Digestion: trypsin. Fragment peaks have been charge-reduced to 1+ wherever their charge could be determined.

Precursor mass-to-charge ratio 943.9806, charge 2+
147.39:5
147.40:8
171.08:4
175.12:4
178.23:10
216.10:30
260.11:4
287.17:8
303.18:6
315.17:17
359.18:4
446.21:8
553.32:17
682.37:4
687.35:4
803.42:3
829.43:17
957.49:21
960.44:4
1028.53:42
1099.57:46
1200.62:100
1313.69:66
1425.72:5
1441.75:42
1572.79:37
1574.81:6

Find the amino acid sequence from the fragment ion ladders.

The precursor is at m/z 943.9806, its charge is 2+, and its neutral mass is 1885.947 Da.

y series, read from the C-terminus, starting from water plus a proton (19.018):
y1 175.12: +156.10 = R
y2 303.18: +128.06 = Q
y4 553.32: +250.14 = a gap, perhaps H + L/I
y5 682.37: +129.05 = E
y6 829.43: +147.06 = F
y7 957.49: +128.06 = Q
y8 1028.53: +71.04 = A
y9 1099.57: +71.04 = A
y10 1200.62: +101.05 = T
y11 1313.69: +113.07 = L/I
y12 1441.75: +128.06 = Q
y13 1572.79: +131.04 = M
Final y -> MH+: 314.16 = a gap, perhaps K + W

From a start of one proton (1.007), the b ions read from the N-terminal end:
b 216.10: +215.09 = a gap, perhaps N + T, or Q + S
b 315.17: +99.07 = V
b 446.21: +131.04 = M
b 687.35: +241.14 = a gap, perhaps L/I + Q

Sequence with mass gaps: (215.09 Da)VMQLTAAQFE(250.14 Da)QR. L = Leu or Ile.

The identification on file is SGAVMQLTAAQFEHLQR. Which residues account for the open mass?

215.09: SGA, 215.091 by calculation
250.14: HL, 250.143 by calculation
The whole peptide comes to 1885.947 Da, against 1885.947 measured.

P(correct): 99%
Annotated peaks:
mz,ion
175.12,y1
303.18,y2
553.32,y4
682.37,y5
829.43,y6
957.49,y7
1028.53,y8
1099.57,y9
1200.62,y10
1313.69,y11
1441.75,y12
1572.79,y13
216.10,b3
315.17,b4
446.21,b5
687.35,b7
287.17,a4
260.11,int. MQ
359.18,int. VMQ